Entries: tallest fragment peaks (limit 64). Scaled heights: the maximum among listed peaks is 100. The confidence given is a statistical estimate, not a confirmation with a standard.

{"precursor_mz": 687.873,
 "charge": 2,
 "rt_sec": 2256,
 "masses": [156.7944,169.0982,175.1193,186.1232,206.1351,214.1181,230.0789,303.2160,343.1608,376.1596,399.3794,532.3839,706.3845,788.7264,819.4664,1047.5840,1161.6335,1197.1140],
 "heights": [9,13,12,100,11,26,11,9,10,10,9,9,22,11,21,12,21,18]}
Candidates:
  NVNDIINFNIAK (very likely)
Modified residues: none | Formula: C61H99N17O19 | Share of listed intensity explained: 70% | Bond coverage: 4 of 11 | Precursor neutral mass: 1373.731 Da | Residues whose order the peaks leave open: N1-V2, D4-I5, N7-K12
Peak annotations: y6 (706.3845), y7 (819.4664), y9 (1047.5840), y10 (1161.6335), b2 (214.1181), a2 (186.1232), internal ND (230.0789), internal NDI (343.1608), internal NFN (376.1596)

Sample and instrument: Sample details: organism: Plasmodium falciparum. Cleaved with trypsin. Ions fragmented via HCD.